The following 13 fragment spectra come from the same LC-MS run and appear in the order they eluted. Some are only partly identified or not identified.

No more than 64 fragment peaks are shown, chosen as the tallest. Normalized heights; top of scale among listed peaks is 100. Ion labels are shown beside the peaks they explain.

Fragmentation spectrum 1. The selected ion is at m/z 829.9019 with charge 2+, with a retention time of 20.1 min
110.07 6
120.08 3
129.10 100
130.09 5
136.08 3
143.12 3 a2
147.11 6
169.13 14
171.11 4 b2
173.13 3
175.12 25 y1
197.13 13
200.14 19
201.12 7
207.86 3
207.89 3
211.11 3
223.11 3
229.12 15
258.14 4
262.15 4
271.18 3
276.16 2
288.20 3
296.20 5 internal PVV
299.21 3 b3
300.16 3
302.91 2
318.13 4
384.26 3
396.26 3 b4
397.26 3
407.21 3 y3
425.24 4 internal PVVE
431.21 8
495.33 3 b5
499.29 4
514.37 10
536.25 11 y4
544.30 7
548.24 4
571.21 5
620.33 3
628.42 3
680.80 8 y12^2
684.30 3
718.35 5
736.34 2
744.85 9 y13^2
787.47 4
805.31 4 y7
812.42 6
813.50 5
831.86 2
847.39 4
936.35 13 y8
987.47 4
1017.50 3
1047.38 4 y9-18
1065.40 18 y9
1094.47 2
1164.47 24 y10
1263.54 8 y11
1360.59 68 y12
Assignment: VAKPVVEMD[Dehydrated]GDEMTR
Estimated probability: 45%
Not ruled out: VAKPVVEMDGD[Dehydrated]EMTR (prob. 45%)
Precursor neutral mass: 1657.789 Da

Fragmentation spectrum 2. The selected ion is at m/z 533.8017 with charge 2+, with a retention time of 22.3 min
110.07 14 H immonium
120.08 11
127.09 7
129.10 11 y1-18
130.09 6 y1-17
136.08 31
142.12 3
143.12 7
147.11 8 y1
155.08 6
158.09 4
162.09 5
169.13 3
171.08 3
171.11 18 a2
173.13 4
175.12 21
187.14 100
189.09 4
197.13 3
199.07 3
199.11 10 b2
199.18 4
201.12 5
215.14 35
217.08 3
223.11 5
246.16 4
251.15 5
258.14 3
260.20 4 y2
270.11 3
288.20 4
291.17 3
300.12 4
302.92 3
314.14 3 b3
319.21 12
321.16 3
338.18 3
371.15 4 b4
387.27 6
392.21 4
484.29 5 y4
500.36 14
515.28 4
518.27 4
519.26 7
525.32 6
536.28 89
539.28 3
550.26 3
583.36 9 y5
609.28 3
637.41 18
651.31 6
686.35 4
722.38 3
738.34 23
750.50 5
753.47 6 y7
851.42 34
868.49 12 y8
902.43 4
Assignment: [Delta:H(2)C(2)]-TADGIVSHLK
Estimated probability: 40%
Precursor neutral mass: 1065.589 Da

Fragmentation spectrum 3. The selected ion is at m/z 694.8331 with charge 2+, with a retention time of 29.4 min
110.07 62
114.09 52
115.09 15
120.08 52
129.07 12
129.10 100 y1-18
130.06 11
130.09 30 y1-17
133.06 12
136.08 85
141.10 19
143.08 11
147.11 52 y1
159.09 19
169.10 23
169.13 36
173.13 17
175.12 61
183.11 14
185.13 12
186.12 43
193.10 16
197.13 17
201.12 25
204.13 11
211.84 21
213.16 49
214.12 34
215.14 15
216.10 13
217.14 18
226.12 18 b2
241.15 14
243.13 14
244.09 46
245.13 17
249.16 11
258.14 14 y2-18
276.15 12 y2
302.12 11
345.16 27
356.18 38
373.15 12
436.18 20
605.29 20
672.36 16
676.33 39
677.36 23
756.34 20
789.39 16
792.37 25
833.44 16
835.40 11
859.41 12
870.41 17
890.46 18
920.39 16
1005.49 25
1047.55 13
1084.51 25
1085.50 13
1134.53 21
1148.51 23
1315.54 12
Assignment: QPPTRNSSNMEK
Estimated probability: 20%
Not ruled out: [Acetyl]-VVDLM[Oxidation]AHMASKE (prob. 10%); [Acetyl]-VVDLMAHM[Oxidation]ASKE (prob. 5%)
Precursor neutral mass: 1387.652 Da

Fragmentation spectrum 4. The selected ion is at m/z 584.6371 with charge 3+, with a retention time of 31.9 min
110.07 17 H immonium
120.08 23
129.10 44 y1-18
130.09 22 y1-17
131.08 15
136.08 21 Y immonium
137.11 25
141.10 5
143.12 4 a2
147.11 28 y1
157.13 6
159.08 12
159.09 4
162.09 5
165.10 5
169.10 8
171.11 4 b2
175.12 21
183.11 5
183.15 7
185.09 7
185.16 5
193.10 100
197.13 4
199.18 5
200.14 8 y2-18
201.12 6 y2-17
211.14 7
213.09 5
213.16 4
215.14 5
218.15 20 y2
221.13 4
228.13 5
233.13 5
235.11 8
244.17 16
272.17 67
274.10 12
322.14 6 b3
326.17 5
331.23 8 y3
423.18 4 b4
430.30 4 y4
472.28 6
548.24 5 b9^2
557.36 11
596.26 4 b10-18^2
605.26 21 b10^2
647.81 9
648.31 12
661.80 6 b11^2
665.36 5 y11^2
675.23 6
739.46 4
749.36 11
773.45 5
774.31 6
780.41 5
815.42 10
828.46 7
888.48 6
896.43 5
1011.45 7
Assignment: LGETYKDHENIVIAK + a sodium ion in place of a proton (+21.982 Da) (site open)
Estimated probability: 90%
Precursor neutral mass: 1750.889 Da

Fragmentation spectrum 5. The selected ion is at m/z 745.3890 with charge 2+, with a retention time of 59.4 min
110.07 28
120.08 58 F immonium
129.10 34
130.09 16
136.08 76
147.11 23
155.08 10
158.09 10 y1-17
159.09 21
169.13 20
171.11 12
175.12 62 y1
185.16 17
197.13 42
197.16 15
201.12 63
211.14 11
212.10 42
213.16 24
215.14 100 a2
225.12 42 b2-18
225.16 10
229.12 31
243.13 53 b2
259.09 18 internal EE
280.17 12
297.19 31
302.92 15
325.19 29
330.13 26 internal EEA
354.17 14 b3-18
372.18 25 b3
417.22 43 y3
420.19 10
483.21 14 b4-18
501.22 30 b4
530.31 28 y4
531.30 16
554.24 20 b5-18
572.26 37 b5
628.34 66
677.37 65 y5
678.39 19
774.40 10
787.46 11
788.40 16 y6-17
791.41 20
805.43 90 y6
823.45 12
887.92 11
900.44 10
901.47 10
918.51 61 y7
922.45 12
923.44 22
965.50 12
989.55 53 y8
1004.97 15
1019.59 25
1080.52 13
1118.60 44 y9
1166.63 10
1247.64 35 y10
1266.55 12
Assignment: [Acetyl]-SLEEAIQFINQR
Estimated probability: 70%
Precursor neutral mass: 1488.763 Da

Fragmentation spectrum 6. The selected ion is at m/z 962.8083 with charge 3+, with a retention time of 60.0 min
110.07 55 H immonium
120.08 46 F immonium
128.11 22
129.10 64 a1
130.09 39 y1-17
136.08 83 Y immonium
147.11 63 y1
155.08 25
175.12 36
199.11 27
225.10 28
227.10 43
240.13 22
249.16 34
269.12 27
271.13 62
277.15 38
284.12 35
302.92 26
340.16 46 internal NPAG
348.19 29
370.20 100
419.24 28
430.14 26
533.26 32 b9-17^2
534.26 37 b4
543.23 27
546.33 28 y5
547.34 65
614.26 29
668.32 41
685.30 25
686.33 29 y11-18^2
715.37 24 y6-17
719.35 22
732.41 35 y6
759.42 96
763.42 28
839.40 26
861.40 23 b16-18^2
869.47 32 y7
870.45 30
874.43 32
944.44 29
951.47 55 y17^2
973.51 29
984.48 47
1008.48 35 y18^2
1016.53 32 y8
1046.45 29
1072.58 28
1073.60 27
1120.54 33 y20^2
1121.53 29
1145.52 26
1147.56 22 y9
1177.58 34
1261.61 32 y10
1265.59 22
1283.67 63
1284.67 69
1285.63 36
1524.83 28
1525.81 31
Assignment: [Carbamyl]-LDVYLSHNPAGTSVQNMFHWTQAVK
Estimated probability: 40%
Precursor neutral mass: 2885.403 Da

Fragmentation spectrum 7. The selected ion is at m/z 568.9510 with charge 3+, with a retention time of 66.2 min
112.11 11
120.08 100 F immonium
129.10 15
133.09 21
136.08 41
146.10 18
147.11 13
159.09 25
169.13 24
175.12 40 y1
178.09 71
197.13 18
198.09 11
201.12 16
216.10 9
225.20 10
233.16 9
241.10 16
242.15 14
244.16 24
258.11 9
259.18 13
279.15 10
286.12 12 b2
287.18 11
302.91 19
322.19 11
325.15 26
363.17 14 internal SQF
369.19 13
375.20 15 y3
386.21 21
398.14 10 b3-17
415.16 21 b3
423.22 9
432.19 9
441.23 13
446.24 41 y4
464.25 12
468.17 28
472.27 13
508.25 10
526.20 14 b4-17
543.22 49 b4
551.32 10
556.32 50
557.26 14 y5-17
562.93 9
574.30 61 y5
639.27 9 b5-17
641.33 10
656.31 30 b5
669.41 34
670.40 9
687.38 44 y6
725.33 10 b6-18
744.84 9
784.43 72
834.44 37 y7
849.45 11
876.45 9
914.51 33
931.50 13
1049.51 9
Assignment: [Delta:H(2)C(2)]-QMEQISQFLQAAER
Estimated probability: 85%
Precursor neutral mass: 1703.831 Da | Residues whose order the peaks leave open: Q1-M2, S6-Q7, A12-E13

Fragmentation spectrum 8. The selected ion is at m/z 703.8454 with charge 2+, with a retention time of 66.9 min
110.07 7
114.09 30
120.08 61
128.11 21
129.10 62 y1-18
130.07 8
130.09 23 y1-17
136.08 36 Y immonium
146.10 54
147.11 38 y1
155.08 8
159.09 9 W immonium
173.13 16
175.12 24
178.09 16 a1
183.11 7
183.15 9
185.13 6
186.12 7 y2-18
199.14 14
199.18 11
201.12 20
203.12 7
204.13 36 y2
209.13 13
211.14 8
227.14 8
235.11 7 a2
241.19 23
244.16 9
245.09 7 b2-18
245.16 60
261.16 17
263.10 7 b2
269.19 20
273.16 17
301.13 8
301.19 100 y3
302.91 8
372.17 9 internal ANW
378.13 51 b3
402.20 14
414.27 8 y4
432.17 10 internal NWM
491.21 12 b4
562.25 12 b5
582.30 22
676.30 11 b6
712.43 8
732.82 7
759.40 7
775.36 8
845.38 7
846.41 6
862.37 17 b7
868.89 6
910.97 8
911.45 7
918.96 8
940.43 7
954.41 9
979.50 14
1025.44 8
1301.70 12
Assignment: [Acetyl]-YGDLANWMIPGK
Estimated probability: 90%
Precursor neutral mass: 1405.676 Da | Residues whose order the peaks leave open: Y1-G2

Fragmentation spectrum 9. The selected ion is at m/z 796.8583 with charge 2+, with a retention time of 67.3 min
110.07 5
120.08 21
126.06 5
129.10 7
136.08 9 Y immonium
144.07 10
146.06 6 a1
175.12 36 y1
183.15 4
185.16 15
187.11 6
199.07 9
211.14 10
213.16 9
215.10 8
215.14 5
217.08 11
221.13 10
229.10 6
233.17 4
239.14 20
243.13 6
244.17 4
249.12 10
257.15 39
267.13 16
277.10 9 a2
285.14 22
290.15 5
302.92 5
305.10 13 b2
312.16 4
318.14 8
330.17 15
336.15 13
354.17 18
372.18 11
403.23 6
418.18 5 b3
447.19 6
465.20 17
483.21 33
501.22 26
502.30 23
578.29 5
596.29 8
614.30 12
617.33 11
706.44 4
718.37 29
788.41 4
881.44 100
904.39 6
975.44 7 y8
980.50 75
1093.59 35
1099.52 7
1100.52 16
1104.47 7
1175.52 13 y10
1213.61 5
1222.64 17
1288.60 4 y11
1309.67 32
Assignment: [Acetyl]-MMIAEAYQSMYGR
Estimated probability: 35%
Precursor neutral mass: 1591.702 Da

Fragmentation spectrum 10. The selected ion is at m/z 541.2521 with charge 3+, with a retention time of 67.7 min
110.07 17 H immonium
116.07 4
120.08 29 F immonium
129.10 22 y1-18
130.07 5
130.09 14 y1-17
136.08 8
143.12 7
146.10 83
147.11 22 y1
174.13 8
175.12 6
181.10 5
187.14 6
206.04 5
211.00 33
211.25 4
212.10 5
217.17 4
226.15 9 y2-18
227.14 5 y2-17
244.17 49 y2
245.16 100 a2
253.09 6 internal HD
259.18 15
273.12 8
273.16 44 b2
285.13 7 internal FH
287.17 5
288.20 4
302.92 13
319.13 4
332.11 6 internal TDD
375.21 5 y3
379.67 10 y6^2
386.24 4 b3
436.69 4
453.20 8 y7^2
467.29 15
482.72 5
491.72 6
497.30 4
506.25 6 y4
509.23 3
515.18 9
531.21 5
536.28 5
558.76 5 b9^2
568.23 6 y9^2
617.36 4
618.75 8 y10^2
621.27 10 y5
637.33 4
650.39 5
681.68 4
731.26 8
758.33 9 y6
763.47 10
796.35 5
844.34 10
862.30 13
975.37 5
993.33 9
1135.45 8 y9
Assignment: [Delta:H(2)C(2)]-VFITDDFHDMMPK
Estimated probability: 85%
Precursor neutral mass: 1620.734 Da | Residues whose order the peaks leave open: V1-F2

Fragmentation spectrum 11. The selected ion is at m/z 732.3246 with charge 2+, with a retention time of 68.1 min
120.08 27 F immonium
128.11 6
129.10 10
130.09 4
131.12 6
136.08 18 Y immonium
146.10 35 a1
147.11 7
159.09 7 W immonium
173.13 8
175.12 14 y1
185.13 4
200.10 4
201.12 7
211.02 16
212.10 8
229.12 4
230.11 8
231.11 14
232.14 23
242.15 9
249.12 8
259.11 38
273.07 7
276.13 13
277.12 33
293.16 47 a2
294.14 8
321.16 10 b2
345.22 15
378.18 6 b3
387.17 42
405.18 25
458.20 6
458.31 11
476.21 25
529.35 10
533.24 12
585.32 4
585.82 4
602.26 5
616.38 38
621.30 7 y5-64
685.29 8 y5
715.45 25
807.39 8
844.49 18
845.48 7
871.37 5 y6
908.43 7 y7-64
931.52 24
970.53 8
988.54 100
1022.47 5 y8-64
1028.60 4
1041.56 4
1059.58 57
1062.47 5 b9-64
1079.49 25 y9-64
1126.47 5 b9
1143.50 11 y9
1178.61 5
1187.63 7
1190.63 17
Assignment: [Delta:H(2)C(2)]-FFGNTWAEM[Oxidation]YR
Estimated probability: 55%
Precursor neutral mass: 1462.635 Da

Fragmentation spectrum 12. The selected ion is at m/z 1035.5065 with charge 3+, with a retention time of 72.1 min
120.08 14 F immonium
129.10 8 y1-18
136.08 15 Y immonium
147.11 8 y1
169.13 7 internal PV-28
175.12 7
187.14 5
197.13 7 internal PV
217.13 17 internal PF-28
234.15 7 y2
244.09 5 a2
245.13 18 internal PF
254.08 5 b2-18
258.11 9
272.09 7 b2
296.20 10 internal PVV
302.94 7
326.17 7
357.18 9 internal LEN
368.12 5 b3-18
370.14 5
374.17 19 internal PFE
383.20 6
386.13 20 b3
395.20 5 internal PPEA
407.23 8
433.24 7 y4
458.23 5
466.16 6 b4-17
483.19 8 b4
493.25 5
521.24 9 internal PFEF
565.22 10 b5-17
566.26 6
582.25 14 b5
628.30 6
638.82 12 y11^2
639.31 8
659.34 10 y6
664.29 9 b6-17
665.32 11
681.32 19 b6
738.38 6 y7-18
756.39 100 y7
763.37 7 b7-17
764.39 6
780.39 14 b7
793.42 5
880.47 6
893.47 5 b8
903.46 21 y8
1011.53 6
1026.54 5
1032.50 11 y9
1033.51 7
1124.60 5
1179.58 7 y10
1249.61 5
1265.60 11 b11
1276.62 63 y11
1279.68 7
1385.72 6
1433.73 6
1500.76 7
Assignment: [Acetyl]-DNNPVVVLENELMYGVPFEFPPEAQSK
Estimated probability: 70%
Precursor neutral mass: 3103.498 Da

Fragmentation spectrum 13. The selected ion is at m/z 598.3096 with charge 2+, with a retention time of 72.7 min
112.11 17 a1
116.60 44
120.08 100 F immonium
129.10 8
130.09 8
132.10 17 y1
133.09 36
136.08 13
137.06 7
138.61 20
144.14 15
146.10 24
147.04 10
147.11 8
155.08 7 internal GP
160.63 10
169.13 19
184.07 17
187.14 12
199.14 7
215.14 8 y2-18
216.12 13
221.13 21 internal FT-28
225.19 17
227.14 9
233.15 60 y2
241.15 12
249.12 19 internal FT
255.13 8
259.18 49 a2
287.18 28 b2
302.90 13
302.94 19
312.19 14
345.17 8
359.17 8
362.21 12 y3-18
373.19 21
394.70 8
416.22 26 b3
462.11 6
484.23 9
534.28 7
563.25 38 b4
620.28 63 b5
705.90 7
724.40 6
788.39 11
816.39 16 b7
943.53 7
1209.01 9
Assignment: [Delta:H(2)C(2)]-IFEM[Oxidation]GPVFTL
Estimated probability: 90%
Precursor neutral mass: 1194.605 Da | Residues whose order the peaks leave open: I1-F2, P6-V7

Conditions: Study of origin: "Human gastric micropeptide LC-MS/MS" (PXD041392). Sample organism: Homo sapiens. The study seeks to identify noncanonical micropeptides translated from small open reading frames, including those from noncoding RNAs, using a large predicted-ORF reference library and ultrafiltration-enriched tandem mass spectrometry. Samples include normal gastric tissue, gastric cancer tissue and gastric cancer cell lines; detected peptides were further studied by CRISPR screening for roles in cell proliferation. Sample details: extract: 3-10 kDa ultrafiltration fraction. The proteins were cleaved with trypsin. MS/MS on Orbitrap Fusion Lumos, fragmentation by HCD.